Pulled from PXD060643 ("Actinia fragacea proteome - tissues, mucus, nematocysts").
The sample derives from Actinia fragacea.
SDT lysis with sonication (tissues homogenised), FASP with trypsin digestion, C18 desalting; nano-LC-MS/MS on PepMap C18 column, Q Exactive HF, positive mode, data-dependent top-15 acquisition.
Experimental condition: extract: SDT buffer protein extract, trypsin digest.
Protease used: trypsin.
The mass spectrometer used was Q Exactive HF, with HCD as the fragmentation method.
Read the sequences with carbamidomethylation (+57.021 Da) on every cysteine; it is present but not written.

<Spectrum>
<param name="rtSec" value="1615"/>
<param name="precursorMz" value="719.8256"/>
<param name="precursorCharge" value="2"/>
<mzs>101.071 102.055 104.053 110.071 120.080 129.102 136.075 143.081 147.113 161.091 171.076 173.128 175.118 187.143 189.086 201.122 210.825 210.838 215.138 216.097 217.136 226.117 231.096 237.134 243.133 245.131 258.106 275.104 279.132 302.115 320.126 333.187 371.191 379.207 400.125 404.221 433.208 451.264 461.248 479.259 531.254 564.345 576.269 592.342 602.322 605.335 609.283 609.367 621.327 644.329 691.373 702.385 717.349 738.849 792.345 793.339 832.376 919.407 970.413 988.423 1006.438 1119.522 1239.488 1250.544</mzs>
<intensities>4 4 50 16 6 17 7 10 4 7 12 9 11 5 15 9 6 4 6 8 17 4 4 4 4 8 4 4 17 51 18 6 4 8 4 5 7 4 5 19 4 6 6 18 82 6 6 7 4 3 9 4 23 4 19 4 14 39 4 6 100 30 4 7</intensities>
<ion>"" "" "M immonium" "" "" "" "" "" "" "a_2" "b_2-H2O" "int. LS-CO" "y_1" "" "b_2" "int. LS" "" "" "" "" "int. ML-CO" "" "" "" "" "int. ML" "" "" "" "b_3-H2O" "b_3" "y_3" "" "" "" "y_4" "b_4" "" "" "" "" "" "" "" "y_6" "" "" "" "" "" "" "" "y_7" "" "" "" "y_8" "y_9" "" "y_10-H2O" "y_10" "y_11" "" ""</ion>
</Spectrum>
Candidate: STMLSSDDPTASAR, near certain
Theoretical neutral mass: 1437.6406 Da
Mass error: -2.7 ppm
Matched intensity: 64%
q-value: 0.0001
Neutral mass: 1437.637 Da